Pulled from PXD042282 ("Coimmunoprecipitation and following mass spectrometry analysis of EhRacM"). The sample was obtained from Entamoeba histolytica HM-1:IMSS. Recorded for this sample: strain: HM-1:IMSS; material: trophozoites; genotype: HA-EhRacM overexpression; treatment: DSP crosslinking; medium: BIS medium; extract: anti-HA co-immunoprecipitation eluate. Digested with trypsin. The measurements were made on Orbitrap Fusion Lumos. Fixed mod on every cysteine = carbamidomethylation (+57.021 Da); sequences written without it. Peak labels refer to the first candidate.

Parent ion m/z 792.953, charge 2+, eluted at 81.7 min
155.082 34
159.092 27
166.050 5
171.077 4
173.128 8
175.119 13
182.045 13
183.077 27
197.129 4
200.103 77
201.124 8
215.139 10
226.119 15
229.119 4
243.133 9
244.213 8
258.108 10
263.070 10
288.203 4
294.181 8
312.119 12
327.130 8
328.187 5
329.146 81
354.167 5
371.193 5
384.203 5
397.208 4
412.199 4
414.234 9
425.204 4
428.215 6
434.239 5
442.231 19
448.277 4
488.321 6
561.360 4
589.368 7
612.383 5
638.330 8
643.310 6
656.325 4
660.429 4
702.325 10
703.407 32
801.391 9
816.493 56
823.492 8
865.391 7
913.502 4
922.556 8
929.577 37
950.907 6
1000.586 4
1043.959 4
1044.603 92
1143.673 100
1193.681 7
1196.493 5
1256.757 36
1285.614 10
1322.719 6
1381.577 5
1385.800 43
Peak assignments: internal-SL-28 = 173.128 | y1 = 175.119 | b2-17 = 183.077 | b2 = 200.103 | internal-SL = 201.124 | internal-EI-28 = 215.139 | internal-DI = 229.119 | internal-EI = 243.133 | internal-QE = 258.108 | y2 = 288.203 | b3-17 = 312.119 | internal-IVD = 328.187 | b3 = 329.146 | internal-QEI = 371.193 | a4 = 414.234 | b4-17 = 425.204 | b4 = 442.231 | y4 = 488.321 | y5 = 589.368 | b6 = 656.325 | y6 = 703.407 | y7 = 816.493 | y8 = 929.577 | y9 = 1044.603 | y10 = 1143.673 | y11 = 1256.757 | y12 = 1385.800
Matches: {"AQEIVDIINTSLLR": "99%"}
Formula: C69H121N19O23
Backbone bonds with an ion: 11 of 13
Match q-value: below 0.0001
From protein: Uncharacterized protein (EHI_011850, C4LTI1)
Taxon: Entamoeba histolytica
Precursor neutral mass: 1583.891 Da